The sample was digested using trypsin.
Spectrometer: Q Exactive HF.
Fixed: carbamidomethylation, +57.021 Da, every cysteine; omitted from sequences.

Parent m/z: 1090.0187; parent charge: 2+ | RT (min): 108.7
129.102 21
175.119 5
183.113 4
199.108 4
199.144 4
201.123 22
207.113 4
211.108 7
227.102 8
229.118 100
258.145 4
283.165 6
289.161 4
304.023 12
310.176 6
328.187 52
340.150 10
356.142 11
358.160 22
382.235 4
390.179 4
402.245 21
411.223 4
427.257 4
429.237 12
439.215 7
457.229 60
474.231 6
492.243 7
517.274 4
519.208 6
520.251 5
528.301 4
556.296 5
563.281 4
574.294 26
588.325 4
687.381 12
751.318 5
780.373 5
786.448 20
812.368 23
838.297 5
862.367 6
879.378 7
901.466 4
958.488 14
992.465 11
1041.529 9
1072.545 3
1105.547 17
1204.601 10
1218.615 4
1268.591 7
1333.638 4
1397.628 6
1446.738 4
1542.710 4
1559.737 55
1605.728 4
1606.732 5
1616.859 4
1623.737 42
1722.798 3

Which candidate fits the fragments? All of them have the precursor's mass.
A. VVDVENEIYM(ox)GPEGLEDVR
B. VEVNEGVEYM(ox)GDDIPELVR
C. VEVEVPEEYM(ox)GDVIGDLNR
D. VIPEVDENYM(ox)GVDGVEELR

Which one? C, VEVEVPEEYM(ox)GDVIGDLNR. Per candidate, the matched b and y ions number 2 for A, 3 for B, 20 for C and 2 for D.

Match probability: 0.99
Fragment annotation:
- y1, 175.119
- internal PE-CO, 199.108
- a2, 201.123
- b2-H2O, 211.108
- internal PE, 227.102
- b2, 229.118
- y2, 289.161
- b3-H2O, 310.176
- b3, 328.187
- internal EVE-H2O, 340.150
- internal PEE, 356.142
- internal EVE, 358.160
- y3, 402.245
- a4, 429.237
- b4-H2O, 439.215
- b4, 457.229
- y4, 517.274
- internal PEEY, 519.208
- a5, 528.301
- b5, 556.296
- y5, 574.294
- y6, 687.381
- y14-CH4SO^2, 780.373
- y7, 786.448
- y14^2, 812.368
- y8, 901.466
- y9, 958.488
- y10-CH4SO, 1041.529
- y10, 1105.547
- y11-CH4SO, 1204.601
- y11, 1268.591
- y12-CH4SO, 1333.638
- y12, 1397.628
- y14-CH4SO, 1559.737
- b14, 1605.728
- b14 13C, 1606.732
- y14, 1623.737
- y15, 1722.798